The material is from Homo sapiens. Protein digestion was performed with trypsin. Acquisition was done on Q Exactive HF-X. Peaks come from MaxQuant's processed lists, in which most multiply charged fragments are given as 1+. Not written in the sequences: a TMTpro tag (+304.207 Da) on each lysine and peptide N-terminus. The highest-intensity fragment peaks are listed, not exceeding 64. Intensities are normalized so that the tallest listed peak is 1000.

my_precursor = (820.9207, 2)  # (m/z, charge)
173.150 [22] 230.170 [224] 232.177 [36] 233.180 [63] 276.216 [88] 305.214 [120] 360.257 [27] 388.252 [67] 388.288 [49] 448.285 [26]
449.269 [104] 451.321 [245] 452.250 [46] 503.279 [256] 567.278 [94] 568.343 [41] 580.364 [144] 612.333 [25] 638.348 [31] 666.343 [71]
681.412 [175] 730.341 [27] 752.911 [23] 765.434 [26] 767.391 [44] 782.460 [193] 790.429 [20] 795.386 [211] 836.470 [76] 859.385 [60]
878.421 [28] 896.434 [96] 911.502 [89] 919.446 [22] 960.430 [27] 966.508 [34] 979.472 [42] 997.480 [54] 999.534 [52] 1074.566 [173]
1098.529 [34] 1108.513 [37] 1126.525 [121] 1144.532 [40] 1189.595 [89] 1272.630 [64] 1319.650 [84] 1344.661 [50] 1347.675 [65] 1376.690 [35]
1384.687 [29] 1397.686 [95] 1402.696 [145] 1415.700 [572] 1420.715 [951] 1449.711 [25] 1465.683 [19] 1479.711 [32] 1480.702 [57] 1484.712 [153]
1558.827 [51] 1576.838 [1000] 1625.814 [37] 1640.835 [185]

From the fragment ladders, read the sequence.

The precursor at m/z 820.9207 with charge 2+ has a neutral mass of 1639.827 Da.

y ions read from the C-terminal end; the starting point is water plus a proton (19.018):
y1 451.321: +432.303 = K(+304.21)
y2 580.364: +129.043 = E
y3 681.412: +101.048 = T
y4 782.460: +101.048 = T
y5 911.502: +129.042 = E
y6 1074.566: +163.064 = Y
y7 1189.595: +115.029 = D
Difference between MH+ and the last y ion: 451.24 = M(+15.99) with the terminal +304.21

For the b series, read from the N-terminus and start from a proton (1.007):
b1 452.250: +451.243 = M(+15.99) with the terminal +304.21
b2 567.278: +115.028 = D
b3 730.341: +163.063 = Y
b4 859.385: +129.044 = E
b5 960.430: +101.045 = T
Remainder from the last b ion to MH+ minus water: 662.39 = an unread stretch

Sequence matched: M(+15.99)DYETTEK (theoretical mass 1639.826 Da).

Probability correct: 0.99
Explained peaks:
whole tag: 305.214
y1: 451.321
b1: 452.250
b2-64: 503.279
b2: 567.278
y2: 580.364
b3-64: 666.343
y3: 681.412
b3: 730.341
y4-17: 765.434
y4: 782.460
b4-64: 795.386
b4: 859.385
b5-64: 896.434
y5: 911.502
b5: 960.430
b6-64: 997.480
y6: 1074.566
b7-64: 1126.525
y7: 1189.595
precursor: 1640.835